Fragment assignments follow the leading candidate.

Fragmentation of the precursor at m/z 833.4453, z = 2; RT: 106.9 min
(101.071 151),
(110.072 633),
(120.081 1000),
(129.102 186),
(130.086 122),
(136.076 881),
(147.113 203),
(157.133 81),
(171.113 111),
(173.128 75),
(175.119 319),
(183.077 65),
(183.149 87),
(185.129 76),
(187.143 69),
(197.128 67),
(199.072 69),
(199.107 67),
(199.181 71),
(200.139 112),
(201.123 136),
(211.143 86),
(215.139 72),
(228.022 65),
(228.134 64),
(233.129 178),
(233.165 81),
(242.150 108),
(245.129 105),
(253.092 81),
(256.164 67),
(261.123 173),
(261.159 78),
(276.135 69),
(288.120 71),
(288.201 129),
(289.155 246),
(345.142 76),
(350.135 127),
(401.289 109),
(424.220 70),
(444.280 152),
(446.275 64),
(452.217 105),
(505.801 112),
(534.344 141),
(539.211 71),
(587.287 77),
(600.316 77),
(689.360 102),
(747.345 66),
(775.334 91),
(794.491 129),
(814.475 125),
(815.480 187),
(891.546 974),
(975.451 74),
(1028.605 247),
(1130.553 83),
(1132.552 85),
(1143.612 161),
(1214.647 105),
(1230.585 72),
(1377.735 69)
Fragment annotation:
175.12,y1
534.34,y4
794.49,y6
891.55,y7
446.28,y7 2+
1028.61,y8
1143.61,y9
1214.65,y10
1377.74,y11
689.36,y11 2+
289.16,b2
452.22,b3
775.33,b6
1132.55,b9
261.16,a2
424.22,a3
747.35,a6
245.13,int PF
253.09,int DH
350.14,int YAD
110.07,imm(H)
120.08,imm(F)
136.08,imm(Y)
Peptide call: (+27.99)-LFYADHPFIFLVR
Estimated confidence: moderate
Precursor neutral mass: 1664.876 Da

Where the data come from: Organism: Homo sapiens. The sample: strain: VCaP; material: prostate cancer cell line. enzyme=trypsin. These are HCD spectra acquired on Q Exactive Plus.